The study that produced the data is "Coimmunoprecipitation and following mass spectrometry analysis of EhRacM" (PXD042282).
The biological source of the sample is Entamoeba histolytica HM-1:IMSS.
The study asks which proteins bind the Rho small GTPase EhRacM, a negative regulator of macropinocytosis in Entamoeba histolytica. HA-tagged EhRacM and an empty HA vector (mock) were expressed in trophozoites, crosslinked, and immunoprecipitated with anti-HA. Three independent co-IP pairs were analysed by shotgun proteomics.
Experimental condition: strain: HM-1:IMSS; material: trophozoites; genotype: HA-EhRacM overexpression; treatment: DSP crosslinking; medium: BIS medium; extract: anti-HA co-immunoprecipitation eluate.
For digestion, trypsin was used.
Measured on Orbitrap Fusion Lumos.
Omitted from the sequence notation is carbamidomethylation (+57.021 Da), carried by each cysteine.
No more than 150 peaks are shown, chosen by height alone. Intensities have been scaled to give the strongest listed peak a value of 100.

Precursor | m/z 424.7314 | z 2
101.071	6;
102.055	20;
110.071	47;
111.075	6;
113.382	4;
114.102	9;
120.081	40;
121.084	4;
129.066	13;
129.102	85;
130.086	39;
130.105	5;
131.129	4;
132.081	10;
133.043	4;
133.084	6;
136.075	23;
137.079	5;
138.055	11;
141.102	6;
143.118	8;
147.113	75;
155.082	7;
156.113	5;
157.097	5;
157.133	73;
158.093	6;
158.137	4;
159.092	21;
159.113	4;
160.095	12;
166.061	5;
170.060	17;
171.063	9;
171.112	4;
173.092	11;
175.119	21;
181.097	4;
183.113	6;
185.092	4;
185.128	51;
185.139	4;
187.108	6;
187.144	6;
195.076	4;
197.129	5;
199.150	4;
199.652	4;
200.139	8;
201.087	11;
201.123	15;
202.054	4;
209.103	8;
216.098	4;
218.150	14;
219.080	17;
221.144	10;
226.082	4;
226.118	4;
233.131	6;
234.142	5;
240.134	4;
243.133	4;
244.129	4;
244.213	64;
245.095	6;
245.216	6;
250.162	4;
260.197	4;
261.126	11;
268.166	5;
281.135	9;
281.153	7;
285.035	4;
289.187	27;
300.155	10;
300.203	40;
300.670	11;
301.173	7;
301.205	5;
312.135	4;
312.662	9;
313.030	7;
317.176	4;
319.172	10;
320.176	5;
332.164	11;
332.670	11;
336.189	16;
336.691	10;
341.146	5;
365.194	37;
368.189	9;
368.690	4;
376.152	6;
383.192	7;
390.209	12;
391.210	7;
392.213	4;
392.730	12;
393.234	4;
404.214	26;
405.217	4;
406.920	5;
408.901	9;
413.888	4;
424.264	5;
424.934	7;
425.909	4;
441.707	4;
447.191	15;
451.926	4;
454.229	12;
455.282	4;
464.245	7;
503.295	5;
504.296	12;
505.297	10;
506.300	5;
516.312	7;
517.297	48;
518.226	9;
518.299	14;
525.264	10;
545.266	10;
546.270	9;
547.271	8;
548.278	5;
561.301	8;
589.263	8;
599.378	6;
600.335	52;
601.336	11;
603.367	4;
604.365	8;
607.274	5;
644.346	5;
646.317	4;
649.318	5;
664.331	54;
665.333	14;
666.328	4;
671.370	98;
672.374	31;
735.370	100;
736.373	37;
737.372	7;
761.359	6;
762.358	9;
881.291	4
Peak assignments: [(147.11, "y1"), (218.15, "y2"), (289.19, "y3"), (404.21, "y4"), (517.30, "y5"), (664.33, "y6"), (332.67, "y6 2+"), (735.37, "y7"), (368.19, "y7 2+"), (185.13, "b2"), (332.16, "b3"), (129.10, "y1-H2O"), (130.09, "y1-NH3"), (200.14, "y2-H2O"), (201.12, "y2-NH3"), (600.34, "y6-CH4SO"), (646.32, "y6-H2O"), (300.67, "y6-CH4SO 2+"), (671.37, "y7-CH4SO"), (336.19, "y7-CH4SO 2+"), (268.17, "b3-CH4SO"), (157.13, "a2"), (392.73, "precursor-CH4SO 2+"), (300.16, "LDA internal"), (376.15, "M(+15.99)LD internal"), (447.19, "AM(+15.99)LD internal"), (130.11, "y1-H2O isotope"), (158.14, "a2 isotope"), (301.17, "y6-CH4SO 2+ isotope"), (336.69, "y7-CH4SO 2+ isotope"), (368.69, "y7 2+ isotope"), (393.23, "precursor-CH4SO 2+ isotope"), (405.22, "y4 isotope"), (518.30, "y5 isotope"), (601.34, "y6-CH4SO isotope"), (665.33, "y6 isotope"), (672.37, "y7-CH4SO isotope"), (736.37, "y7 isotope"), (737.37, "y7 2nd isotope")]
Best match: IAM(+15.99)LDAAK
Conf.: near certain
Modifications: oxidation on M3 | Monoisotopic mass: 847.4473 Da | Precursor mass error: +1.1 ppm | Bonds covered: 7 of 7 | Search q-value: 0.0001 | From protein: Heat shock protein 70, putative (EHI_197860, C4M8K8) | Protein positions: 155-162 | Protein's organism: Entamoeba histolytica | Precursor neutral mass: 847.448 Da | Order not fixed by the main ion series: none